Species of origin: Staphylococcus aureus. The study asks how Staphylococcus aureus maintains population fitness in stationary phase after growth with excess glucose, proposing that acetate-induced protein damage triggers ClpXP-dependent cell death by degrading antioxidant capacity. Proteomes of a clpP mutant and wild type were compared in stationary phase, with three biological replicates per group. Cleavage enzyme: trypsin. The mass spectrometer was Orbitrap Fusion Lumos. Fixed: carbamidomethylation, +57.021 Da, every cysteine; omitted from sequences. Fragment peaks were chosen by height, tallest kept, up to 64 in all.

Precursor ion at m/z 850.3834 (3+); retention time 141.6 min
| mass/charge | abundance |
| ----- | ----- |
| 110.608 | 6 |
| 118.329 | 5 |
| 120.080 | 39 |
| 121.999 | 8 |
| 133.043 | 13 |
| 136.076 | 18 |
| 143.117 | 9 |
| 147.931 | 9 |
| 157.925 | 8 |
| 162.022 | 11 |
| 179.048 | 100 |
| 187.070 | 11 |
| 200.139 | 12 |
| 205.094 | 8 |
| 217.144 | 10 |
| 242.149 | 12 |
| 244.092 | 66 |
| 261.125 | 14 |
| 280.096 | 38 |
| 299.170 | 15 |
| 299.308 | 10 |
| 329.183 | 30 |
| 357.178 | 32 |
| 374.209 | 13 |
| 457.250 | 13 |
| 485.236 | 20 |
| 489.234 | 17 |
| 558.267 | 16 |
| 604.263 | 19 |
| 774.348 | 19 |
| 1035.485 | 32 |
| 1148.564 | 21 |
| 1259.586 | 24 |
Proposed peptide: DAGLQPYLDDLGFNLVGYGCTTC
Confidence in the match: very likely
Chemical formula: C111H165N27O38S2; Monoisotopic mass: 2548.1250 Da; Mass error: +1.3 ppm; Intensity explained: 67%; Bonds covered: 6 of 22; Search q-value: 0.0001; Precursor neutral mass: 2548.128 Da; Peptide ends: one end was not made by the enzyme; Residues the ladder does not order: D1-A2, P6-T21
Fragment assignments:
179.048 → y1
280.096 → y2
187.070 → b2
244.092 → b3
357.178 → b4
485.236 → b5
329.183 → a4
242.149 → LQ internal
261.125 → PY internal
299.170 → GLQ internal
374.209 → PYL internal
489.234 → PYLD internal
604.263 → PYLDD internal
120.080 → Imm-F
133.043 → Imm-C(cam)
136.076 → Imm-Y